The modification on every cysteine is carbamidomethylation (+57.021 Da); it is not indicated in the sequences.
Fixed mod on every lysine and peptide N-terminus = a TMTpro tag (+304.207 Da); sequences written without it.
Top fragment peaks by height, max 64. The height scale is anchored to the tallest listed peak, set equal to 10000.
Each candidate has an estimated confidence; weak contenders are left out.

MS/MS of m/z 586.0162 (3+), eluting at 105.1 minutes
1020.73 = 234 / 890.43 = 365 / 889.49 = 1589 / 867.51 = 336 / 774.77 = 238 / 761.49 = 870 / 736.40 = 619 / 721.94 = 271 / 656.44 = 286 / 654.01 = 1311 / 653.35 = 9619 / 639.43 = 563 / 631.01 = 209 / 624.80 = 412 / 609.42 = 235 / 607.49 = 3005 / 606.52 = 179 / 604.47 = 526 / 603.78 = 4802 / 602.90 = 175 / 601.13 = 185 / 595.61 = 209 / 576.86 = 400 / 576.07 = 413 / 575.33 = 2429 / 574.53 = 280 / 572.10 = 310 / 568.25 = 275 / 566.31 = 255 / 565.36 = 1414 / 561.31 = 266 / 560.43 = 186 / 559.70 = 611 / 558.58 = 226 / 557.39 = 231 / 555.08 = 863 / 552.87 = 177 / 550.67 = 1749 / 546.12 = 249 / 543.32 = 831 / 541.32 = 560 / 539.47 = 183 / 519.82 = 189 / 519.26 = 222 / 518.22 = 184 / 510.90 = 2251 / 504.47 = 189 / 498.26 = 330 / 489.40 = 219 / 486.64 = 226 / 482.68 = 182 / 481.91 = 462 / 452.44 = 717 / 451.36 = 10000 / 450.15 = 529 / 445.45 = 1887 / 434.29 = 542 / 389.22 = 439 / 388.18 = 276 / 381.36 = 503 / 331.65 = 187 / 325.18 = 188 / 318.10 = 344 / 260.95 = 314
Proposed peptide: LFPVQMEGVK
Conf.: 0.99
Elemental formula: C69[13C]14H136N14[15N]4O20S; Calculated monoisotopic mass: 1755.0250 Da; Intensity explained: 73%; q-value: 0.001; Specificity: one end was not made by the enzyme; Stretches of unproven order: L1-F2, P3-V4
Peaks accounted for:
451.36	y1
653.35	b9++
603.78	b8++
607.49	y3
575.33	b7++
510.90	b6++
445.45	b5++
550.67	y2
889.49	b5
565.36	b2
761.49	b4
452.44	y1 13C
736.40	y4
890.43	b5 13C
867.51	y5
498.26	y6++
566.31	b2 13C
1020.73	b6

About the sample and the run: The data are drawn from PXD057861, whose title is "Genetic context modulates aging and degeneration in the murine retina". Sample species: Mus musculus. Protease for the digest: trypsin. Fragmentation by CID; spectra measured on Orbitrap Eclipse. Low-resolution MS/MS; allow 0.5 m/z on fragment masses.